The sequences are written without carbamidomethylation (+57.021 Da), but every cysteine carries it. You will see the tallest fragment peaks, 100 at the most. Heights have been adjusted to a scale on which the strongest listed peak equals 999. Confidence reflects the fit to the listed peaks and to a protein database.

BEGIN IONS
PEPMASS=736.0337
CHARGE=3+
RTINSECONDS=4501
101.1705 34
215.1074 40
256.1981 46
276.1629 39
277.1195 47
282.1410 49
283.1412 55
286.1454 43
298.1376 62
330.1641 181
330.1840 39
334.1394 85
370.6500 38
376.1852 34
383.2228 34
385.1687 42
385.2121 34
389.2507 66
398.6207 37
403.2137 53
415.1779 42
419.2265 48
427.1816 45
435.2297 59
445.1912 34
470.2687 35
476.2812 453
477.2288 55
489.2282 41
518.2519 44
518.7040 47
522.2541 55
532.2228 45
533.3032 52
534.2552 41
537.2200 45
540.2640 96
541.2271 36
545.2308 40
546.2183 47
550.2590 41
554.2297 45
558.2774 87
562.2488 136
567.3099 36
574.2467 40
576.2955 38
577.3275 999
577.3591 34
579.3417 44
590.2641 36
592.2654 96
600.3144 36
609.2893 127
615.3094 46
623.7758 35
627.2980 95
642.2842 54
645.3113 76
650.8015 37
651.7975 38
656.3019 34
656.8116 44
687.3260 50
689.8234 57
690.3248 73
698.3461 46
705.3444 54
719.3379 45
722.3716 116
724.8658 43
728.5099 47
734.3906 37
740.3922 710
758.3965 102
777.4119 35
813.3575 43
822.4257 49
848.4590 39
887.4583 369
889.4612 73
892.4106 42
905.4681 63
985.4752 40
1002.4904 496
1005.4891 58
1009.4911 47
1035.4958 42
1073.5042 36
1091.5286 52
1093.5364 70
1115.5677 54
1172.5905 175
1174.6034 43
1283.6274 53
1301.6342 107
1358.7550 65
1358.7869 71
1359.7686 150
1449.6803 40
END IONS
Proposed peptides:
1) SLEIDSLFEGIDFYTSITR: 98%
Modifications: none
Monoisotopic mass: 2205.0841 Da
Precursor error: -2.2 ppm
Matched intensity: 57%
Species: Homo sapiens
Precursor neutral mass: 2205.079 Da
Cleavage: one end was not made by the enzyme
Ions assigned: y2 (276.1629), int. FE (277.1195), b3 (330.1641), int. FEG (334.1394), int. IDF (376.1852), y3 (389.2507), y7-18(2+) (435.2297), int. EIDS (445.1912), y4 (476.2812), b5-18 (540.2640), b5 (558.2774), y5 (577.3275), b6-18 (627.2980), b6 (645.3113), y6-18 (722.3716), y12(2+) (724.8658), y6 (740.3922), b7 (758.3965), y7 (887.4583), b8 (905.4681), y8-17 (985.4752), y8 (1002.4904), b10-18 (1073.5042), b10 (1091.5286), y9 (1115.5677), y10 (1172.5905), y11-18 (1283.6274), y11 (1301.6342)

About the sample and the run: The biological source of the sample is Homo sapiens. Enzyme: trypsin.